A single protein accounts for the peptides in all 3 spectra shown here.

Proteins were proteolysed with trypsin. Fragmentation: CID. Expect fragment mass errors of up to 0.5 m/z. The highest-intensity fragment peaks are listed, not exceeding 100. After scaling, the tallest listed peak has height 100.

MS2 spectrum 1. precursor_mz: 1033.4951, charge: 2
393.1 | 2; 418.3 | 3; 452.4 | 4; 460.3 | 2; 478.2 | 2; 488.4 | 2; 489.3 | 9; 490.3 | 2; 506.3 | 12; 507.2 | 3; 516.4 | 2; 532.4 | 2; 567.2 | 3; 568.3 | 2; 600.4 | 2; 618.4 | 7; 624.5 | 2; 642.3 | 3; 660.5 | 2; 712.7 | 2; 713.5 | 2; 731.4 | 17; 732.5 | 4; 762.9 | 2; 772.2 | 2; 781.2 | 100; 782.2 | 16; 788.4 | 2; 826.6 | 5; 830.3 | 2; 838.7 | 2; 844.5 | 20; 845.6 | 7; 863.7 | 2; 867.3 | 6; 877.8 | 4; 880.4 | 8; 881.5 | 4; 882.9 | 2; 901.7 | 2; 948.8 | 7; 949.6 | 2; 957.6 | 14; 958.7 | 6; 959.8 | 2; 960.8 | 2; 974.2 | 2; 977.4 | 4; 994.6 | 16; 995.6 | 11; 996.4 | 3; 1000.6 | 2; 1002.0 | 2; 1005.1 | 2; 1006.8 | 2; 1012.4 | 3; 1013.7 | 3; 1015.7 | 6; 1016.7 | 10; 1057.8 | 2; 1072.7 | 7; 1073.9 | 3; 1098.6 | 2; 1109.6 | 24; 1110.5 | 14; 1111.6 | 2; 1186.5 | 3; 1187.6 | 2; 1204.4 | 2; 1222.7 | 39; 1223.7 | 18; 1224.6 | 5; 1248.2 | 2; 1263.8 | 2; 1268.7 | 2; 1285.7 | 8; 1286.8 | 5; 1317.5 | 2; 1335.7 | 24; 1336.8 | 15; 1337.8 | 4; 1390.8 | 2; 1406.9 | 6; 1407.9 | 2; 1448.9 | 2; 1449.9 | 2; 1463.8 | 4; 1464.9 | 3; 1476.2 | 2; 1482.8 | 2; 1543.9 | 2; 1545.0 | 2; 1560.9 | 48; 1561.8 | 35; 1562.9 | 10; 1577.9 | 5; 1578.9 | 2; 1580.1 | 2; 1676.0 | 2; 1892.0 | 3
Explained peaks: {"418.3": "y3", "489.3": "y4", "618.4": "y5", "880.4": "y7", "994.6": "y8", "1109.6": "y9", "1222.7": "y10", "1335.7": "y11", "1463.8": "y13", "1560.9": "y14", "781.2": "y14(2+)", "948.8": "y17(2+)", "506.3": "b5", "660.5": "b7", "731.4": "b8", "844.5": "b9", "957.6": "b10", "1072.7": "b11", "1186.5": "b12", "1285.7": "b13", "1577.9": "b15", "1892.0": "b18", "1543.9": "y14-NH3", "488.4": "b5-H2O", "642.3": "b7-H2O", "713.5": "b8-H2O", "1268.7": "b13-NH3", "490.3": "y4 isotope", "507.2": "b5 isotope", "845.6": "b9 isotope", "881.5": "y7 isotope", "958.7": "b10 isotope", "995.6": "y8 isotope", "1073.9": "b11 isotope", "1110.5": "y9 isotope", "1187.6": "b12 isotope", "1223.7": "y10 isotope", "1286.8": "b13 isotope", "1336.8": "y11 isotope", "1464.9": "y13 isotope", "1545.0": "y14-NH3 isotope", "1561.8": "y14 isotope", "1578.9": "b15 isotope"}
Shortlist:
1) LGYGDPGAILDNVYEAQDR 0.99

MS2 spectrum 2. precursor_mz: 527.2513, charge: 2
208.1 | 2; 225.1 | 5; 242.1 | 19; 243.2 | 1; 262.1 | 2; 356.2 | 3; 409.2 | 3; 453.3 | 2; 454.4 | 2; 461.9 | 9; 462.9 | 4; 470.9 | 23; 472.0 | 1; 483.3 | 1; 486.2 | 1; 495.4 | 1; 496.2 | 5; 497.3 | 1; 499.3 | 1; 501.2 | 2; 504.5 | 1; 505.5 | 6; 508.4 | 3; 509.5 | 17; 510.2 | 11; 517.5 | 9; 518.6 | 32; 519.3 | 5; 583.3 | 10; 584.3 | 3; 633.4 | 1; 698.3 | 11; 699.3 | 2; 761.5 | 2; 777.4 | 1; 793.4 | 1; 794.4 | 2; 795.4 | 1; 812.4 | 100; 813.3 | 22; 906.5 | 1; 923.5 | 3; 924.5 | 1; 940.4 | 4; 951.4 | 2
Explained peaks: {"262.1": "y2", "409.2": "y3", "496.2": "y4", "583.3": "y5", "698.3": "y6", "812.4": "y7", "940.4": "y8", "470.9": "y8(2+)", "242.1": "b2", "356.2": "b3", "794.4": "y7-H2O", "923.5": "y8-NH3", "461.9": "y8-H2O(2+)", "225.1": "b2-NH3", "453.3": "b4-H2O", "518.6": "p-H2O(2+)", "497.3": "y4 isotope", "584.3": "y5 isotope", "699.3": "y6 isotope", "813.3": "y7 isotope", "924.5": "y8-NH3 isotope"}
Shortlist:
1) IQNDSSFSR 0.99

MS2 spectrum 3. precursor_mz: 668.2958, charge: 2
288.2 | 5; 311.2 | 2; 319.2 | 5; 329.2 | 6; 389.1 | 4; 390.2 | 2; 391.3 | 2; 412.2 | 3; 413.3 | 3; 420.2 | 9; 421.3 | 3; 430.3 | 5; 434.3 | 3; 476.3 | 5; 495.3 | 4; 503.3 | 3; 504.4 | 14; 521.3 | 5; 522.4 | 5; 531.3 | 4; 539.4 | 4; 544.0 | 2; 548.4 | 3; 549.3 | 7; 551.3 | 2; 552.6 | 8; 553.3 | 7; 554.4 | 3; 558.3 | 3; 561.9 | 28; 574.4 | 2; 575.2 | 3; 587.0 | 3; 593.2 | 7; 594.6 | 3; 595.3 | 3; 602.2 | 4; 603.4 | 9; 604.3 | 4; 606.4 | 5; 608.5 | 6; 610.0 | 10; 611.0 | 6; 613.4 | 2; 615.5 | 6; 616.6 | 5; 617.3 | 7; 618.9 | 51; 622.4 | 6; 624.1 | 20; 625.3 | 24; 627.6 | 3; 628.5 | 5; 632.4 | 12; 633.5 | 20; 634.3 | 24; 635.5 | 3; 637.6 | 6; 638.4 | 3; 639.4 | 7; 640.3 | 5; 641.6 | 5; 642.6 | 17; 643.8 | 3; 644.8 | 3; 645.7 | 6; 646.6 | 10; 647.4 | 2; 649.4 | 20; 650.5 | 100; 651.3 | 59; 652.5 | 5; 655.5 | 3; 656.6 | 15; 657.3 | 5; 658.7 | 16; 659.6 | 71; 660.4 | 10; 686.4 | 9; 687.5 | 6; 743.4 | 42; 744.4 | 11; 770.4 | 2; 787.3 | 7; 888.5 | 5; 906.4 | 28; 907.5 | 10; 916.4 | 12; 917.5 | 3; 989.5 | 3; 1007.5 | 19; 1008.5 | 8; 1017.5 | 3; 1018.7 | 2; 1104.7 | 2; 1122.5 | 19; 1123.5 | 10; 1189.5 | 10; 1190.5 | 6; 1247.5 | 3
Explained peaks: {"319.2": "y3", "420.2": "y4", "549.3": "y5", "686.4": "y6", "743.4": "y7", "906.4": "y8", "1007.5": "y9", "504.4": "y9(2+)", "1122.5": "y10", "561.9": "y10(2+)", "618.9": "y11(2+)", "329.2": "b3", "430.3": "b4", "650.5": "b6", "787.3": "b7", "916.4": "b8", "1017.5": "b9", "1189.5": "b11", "531.3": "y5-H2O", "610.0": "y11-H2O(2+)", "311.2": "b3-H2O", "412.2": "b4-H2O", "413.3": "b4-NH3", "575.2": "b5-H2O", "770.4": "b7-NH3", "659.6": "p-H2O(2+)", "421.3": "y4 isotope", "744.4": "y7 isotope", "907.5": "y8 isotope", "917.5": "b8 isotope", "1008.5": "y9 isotope", "1123.5": "y10 isotope", "1190.5": "b11 isotope"}
Shortlist:
1) VNDTYGHETGDK 0.99

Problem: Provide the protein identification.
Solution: Diguanylate cyclase (GGDEF) domain-containing protein (SAMN02745229_01672, A0A1M5YTF1, Butyrivibrio fibrisolvens).

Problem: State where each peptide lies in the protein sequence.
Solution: IQNDSSFSR (236-244), LGYGDPGAILDNVYEAQDR (287-305), VNDTYGHETGDK (469-480).

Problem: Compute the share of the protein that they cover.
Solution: Residues covered: 40; residues in the protein: 586; coverage: 7%.